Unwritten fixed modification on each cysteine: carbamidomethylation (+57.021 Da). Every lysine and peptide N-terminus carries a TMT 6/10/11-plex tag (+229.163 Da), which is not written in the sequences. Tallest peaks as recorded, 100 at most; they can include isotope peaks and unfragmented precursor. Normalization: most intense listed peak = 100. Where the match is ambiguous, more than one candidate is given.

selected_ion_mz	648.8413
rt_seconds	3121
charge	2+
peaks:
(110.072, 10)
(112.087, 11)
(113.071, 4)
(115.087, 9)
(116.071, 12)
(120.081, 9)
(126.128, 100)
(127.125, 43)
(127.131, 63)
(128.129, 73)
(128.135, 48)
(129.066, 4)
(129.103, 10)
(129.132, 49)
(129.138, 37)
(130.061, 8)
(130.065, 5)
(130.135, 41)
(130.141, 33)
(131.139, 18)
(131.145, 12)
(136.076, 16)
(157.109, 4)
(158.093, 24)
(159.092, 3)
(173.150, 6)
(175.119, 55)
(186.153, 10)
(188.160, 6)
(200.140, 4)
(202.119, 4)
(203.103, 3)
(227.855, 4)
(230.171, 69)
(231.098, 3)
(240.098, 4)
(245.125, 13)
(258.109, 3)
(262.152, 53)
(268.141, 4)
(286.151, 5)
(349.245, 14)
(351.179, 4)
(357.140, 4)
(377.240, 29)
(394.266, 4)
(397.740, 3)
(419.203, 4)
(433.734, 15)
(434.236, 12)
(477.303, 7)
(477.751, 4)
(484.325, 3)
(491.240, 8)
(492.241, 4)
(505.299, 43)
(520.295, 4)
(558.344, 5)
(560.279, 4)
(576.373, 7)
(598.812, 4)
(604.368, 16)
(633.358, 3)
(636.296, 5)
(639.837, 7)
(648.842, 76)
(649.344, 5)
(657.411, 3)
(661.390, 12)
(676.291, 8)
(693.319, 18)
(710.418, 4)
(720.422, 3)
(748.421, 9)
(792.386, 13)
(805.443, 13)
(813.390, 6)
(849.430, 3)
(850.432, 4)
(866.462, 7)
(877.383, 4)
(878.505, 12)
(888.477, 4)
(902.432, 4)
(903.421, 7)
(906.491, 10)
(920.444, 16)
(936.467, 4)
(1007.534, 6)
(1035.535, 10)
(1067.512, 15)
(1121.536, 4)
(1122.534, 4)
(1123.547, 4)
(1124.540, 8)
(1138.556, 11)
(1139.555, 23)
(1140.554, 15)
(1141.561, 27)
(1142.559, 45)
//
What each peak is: 175.119 y1 +R, 262.152 y2 +S, 636.296 y6, 693.319 y7 +G, 792.386 y8 +V, 920.444 y9 +Q, 377.240 b1 +F, 505.299 b2 +Q, 604.368 b3 +V, 661.390 b4 +G, 748.421 b5 +S, 805.443 b6 +G, 906.491 b7 +T, 1035.535 b8 +E, 157.109 y1-H2O, 158.093 y1-NH3, 245.125 y2-NH3, 676.291 y7-NH3, 902.432 y9-H2O, 903.421 y9-NH3, 888.477 b7-H2O, 349.245 a1, 477.303 a2, 576.373 a3, 720.422 a5, 1007.534 a8, 639.837 precursor-H2O 2+, 648.842 precursor 2+, 203.103 int TE-CO, 231.098 int TE, 112.087 imm. R-NH3, 120.081 imm. F, 230.171 intact tag, 126.128 tag reporter, 127.125 tag reporter, 127.131 tag reporter, 128.129 tag reporter, 128.135 tag reporter, 129.132 tag reporter, 129.138 tag reporter, 130.135 tag reporter, 130.141 tag reporter, 131.139 tag reporter, 131.145 tag reporter, 649.344 precursor 2+ iso1
Sequences that fit:
* FQVGSGTESR, 0.99
Mass error: +0.6 ppm | From protein: B-related factor 1 (Brf, Q9NB72) | Position in protein: 74-83

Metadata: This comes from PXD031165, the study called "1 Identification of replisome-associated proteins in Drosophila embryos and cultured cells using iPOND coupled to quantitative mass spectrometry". The analysed material came from Drosophila melanogaster. Sample conditions: extract: iPOND streptavidin pull-down of EdU-labelled nascent chromatin; multiplexed conditions: EdU pulse and thymidine chase replicates. Peptides were generated by digestion with trypsin. Method used for fragmentation: HCD.